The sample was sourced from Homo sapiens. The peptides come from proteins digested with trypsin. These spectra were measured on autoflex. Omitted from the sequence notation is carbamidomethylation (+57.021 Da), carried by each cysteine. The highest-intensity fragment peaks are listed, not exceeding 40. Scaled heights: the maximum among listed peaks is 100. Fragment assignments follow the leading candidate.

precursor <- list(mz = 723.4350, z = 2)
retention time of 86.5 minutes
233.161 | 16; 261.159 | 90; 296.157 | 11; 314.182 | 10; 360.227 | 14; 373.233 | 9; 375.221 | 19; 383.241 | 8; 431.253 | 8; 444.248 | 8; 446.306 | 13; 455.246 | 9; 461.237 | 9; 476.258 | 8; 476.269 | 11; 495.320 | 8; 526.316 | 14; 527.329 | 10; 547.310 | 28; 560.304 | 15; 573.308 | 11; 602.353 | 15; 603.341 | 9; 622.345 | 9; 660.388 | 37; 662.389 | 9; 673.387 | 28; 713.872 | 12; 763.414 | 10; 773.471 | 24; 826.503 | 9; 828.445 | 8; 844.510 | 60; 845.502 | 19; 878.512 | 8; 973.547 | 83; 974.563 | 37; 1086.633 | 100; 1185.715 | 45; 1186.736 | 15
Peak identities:
375.221: y3 +DLK
476.269: y4 +T
547.310: y5 +A
660.388: y6 +L
773.471: y7 +I
844.510: y8 +A
973.547: y9 +E
1086.633: y10 +I
1185.715: y11 +V
261.159: b2 +FL
360.227: b3 +V
602.353: b5 +IE
673.387: b6 +A
826.503: y8-H2O
233.161: a2
Sequence: FLVIEAILATDLK
Match probability: 99%
Molecular formula: C69H116N14O19
Monoisotopic mass: 1444.8541 Da
Mass error: +0.9 ppm
Cleavages seen: 9 of 12
Residues the ladder does not order: F1-L2, D11-K13